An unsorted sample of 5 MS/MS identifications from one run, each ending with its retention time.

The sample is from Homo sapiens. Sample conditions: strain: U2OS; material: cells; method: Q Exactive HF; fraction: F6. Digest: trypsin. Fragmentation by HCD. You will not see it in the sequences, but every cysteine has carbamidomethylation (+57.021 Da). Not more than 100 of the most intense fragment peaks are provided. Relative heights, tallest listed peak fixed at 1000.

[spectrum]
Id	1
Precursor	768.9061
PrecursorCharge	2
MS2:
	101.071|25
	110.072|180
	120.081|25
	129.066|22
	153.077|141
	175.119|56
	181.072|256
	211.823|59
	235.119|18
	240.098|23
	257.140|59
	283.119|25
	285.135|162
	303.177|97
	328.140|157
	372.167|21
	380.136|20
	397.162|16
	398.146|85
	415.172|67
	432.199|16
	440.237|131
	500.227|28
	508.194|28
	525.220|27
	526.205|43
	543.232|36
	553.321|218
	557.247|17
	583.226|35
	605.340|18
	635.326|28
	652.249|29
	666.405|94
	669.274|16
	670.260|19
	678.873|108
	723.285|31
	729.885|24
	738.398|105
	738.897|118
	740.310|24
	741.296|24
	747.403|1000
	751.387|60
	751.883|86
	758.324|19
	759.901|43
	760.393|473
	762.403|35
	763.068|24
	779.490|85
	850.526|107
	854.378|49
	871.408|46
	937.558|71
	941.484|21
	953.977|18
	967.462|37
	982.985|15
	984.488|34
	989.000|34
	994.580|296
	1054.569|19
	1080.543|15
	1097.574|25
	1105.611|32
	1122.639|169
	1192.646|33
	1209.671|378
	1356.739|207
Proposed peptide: [Carbamyl]-HFSQGSALILHQR (99%)
Fragment annotation: 101.071 (Q immonium) | 110.072 (H immonium) | 120.081 (F immonium) | 153.077 (a1) | 175.119 (y1) | 181.072 (b1) | 303.177 (y2) | 328.140 (b2) | 397.162 (b3-H2O) | 415.172 (b3) | 440.237 (y3) | 525.220 (b4-H2O) | 526.205 (b4-NH3) | 543.232 (b4) | 553.321 (y4) | 583.226 (b5-NH3) | 605.340 (y11^2+) | 666.405 (y5) | 669.274 (b6-H2O) | 670.260 (b6-NH3) | 678.873 (y12^2+) | 740.310 (b7-H2O) | 741.296 (b7-NH3) | 758.324 (b7) | 759.901 (precursor-H2O^2+) | 760.393 (precursor-NH3^2+) | 779.490 (y6) | 850.526 (y7) | 854.378 (b8-NH3) | 871.408 (b8) | 937.558 (y8) | 967.462 (b9-NH3) | 984.488 (b9) | 994.580 (y9) | 1080.543 (b10-NH3) | 1097.574 (b10) | 1105.611 (y10-NH3) | 1122.639 (y10) | 1192.646 (y11-NH3) | 1209.671 (y11) | 1356.739 (y12)
Retention time: 28.7 min

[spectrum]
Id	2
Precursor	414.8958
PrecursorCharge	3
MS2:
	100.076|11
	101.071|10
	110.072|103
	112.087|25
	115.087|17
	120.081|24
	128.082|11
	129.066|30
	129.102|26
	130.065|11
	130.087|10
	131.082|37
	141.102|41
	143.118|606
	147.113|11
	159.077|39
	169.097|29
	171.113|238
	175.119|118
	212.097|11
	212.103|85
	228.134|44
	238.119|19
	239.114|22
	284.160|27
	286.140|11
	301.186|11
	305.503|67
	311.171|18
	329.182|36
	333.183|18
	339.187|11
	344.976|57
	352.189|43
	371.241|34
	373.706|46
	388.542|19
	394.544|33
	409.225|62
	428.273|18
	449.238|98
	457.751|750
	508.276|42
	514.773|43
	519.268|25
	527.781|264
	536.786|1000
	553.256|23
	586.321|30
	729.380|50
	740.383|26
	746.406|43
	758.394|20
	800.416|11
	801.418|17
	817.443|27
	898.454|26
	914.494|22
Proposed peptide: AVGTPAGGGFPRR (99%)
Fragment annotation: 101.071 (internal AG-CO) | 112.087 (R-NH3 immonium) | 120.081 (F immonium) | 129.066 (internal AG) | 131.082 (internal GT-CO) | 141.102 (internal PA-CO) | 143.118 (a2) | 159.077 (internal GT) | 169.097 (internal PA) | 171.113 (b2) | 175.119 (y1) | 228.134 (b3) | 301.186 (a4) | 311.171 (b4-H2O) | 329.182 (b4) | 339.187 (y10^3+) | 373.706 (y7^2+) | 409.225 (y8^2+) | 428.273 (y3) | 449.238 (y9-NH3^2+) | 457.751 (y9^2+) | 508.276 (y10^2+) | 527.781 (y11-H2O^2+) | 536.786 (y11^2+) | 586.321 (y12^2+) | 729.380 (y7-NH3) | 746.406 (y7) | 800.416 (y8-NH3) | 817.443 (y8) | 914.494 (y9)
Retention time: 13.8 min

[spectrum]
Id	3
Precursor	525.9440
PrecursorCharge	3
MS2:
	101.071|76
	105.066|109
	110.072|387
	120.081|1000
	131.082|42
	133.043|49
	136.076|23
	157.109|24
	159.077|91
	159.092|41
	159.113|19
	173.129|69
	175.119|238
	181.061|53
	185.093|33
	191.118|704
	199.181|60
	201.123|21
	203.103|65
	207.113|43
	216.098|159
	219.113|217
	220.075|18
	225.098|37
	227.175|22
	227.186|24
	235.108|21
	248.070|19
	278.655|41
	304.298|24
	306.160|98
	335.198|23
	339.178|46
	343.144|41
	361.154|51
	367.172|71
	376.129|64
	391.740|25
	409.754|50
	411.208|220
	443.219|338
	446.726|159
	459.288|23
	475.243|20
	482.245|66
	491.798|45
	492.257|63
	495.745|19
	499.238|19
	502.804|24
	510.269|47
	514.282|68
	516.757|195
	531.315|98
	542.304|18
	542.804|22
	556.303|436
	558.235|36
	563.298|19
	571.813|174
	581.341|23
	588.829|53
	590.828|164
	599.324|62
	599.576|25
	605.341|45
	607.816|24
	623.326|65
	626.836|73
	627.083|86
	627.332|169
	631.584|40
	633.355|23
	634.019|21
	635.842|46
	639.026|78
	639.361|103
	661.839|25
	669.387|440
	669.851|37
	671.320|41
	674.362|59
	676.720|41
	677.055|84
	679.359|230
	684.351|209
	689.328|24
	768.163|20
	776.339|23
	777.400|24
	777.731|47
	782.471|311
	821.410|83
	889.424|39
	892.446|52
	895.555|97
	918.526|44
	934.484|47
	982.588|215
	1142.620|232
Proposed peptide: AFSQCSLLIIHMR (99%)
Fragment annotation: 101.071 (Q immonium) | 110.072 (H immonium) | 120.081 (F immonium) | 133.043 (C(cam) immonium) | 157.109 (y1-H2O) | 173.129 (internal SL-CO) | 175.119 (y1) | 191.118 (a2) | 199.181 (internal LL-CO) | 201.123 (internal SL) | 207.113 (internal FS-CO) | 216.098 (internal SQ) | 219.113 (b2) | 220.075 (internal CS-CO) | 227.175 (internal LL) | 235.108 (internal FS) | 248.070 (internal CS) | 278.655 (y4^2+) | 306.160 (y2) | 335.198 (y5^2+) | 343.144 (internal CSL-H2O) | 361.154 (internal CSL) | 376.129 (internal SQC) | 391.740 (y6^2+) | 443.219 (y3) | 491.798 (y8^2+) | 556.303 (y4) | 563.298 (y9-NH3^2+) | 571.813 (y9^2+) | 626.836 (b11-H2O^2+) | 669.387 (y5) | 679.359 (y11^2+) | 776.339 (b7-H2O) | 782.471 (y6) | 889.424 (b8-H2O) | 895.555 (y7) | 982.588 (y8) | 1142.620 (y9)
Retention time: 43.4 min

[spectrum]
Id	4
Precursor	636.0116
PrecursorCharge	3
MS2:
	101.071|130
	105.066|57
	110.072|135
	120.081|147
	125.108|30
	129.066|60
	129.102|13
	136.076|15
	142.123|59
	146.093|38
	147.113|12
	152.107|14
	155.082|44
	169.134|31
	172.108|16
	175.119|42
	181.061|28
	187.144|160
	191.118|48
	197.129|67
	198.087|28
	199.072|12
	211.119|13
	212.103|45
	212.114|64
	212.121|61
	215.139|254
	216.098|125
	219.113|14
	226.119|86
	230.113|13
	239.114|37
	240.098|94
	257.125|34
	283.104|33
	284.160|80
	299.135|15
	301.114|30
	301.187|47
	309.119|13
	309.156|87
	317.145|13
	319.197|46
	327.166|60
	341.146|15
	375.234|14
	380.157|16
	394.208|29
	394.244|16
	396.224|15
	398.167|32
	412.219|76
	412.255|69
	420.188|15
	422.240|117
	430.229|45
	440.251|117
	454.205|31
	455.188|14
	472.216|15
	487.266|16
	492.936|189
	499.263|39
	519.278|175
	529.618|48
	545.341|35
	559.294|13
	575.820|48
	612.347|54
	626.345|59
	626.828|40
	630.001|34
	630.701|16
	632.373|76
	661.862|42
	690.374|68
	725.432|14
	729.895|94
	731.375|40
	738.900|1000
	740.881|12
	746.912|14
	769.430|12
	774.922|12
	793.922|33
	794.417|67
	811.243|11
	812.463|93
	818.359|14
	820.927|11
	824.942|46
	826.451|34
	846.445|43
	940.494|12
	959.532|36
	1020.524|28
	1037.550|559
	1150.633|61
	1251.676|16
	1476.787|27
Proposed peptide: LTSQPGATLPNGHSGLSLR (99%)
Fragment annotation: 101.071 (Q immonium) | 110.072 (H immonium) | 129.066 (internal GA) | 155.082 (internal PG) | 175.119 (y1) | 187.144 (a2) | 197.129 (b2-H2O) | 198.087 (internal SQ-H2O) | 212.103 (internal PN) | 215.139 (b2) | 216.098 (internal SQ) | 226.119 (internal QP) | 230.113 (internal GAT) | 284.160 (b3-H2O) | 299.135 (internal TSQ-H2O) | 317.145 (internal TSQ) | 327.166 (internal PGAT) | 375.234 (y3) | 412.219 (b4-H2O) | 430.229 (b4) | 440.251 (internal PGATL) | 519.278 (y10^2+) | 545.341 (y5) | 575.820 (y11^2+) | 626.345 (y12^2+) | 630.001 (precursor-H2O^3+) | 632.373 (y6) | 661.862 (y13^2+) | 690.374 (y14^2+) | 729.895 (y15-H2O^2+) | 738.900 (y15^2+) | 769.430 (y7) | 793.922 (y16-H2O^2+) | 794.417 (y16-NH3^2+) | 826.451 (y8) | 846.445 (y17^2+) | 940.494 (y9) | 1020.524 (y10-NH3) | 1037.550 (y10) | 1150.633 (y11) | 1251.676 (y12) | 1476.787 (y15)
Retention time: 28.8 min

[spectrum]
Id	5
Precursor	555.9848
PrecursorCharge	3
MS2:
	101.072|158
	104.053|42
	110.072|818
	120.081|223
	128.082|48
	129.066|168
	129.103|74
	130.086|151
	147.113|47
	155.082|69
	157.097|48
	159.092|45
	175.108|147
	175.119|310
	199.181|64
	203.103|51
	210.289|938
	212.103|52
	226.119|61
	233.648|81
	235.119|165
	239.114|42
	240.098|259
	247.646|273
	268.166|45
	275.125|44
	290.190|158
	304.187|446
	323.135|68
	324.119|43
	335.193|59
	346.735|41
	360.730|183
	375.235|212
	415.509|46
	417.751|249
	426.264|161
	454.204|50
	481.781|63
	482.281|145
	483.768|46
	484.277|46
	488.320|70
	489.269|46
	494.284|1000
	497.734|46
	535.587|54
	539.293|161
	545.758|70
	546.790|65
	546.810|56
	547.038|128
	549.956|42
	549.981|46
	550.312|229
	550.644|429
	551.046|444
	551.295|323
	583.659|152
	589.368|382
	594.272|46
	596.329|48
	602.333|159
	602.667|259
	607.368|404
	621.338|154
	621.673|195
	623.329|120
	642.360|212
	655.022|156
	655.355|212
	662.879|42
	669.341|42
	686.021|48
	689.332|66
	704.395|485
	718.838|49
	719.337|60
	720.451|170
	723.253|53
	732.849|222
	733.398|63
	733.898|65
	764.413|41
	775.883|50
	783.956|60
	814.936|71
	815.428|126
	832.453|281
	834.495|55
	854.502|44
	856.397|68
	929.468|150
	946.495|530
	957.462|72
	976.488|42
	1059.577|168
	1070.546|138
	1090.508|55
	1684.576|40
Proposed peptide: RVTHLLNQDTLTVR (99%)
Fragment annotation: 101.072 (Q immonium) | 110.072 (H immonium) | 120.081 (b2-NH3^2+) | 175.119 (y1) | 239.114 (internal TH) | 247.646 (b4^2+) | 304.187 (b5^2+) | 360.730 (b6^2+) | 375.235 (y3) | 417.751 (b7^2+) | 481.781 (b8^2+) | 488.320 (y4) | 494.284 (b4) | 539.293 (b9^2+) | 549.981 (precursor-H2O^3+) | 550.312 (precursor-NH3^3+) | 550.644 (precursor-NH3^3+ iso1) | 589.368 (y5) | 607.368 (b5) | 704.395 (y6) | 720.451 (b6) | 815.428 (y7-NH3) | 832.453 (y7) | 834.495 (b7) | 929.468 (y8-NH3) | 946.495 (y8) | 1059.577 (y9)
Retention time: 22.7 min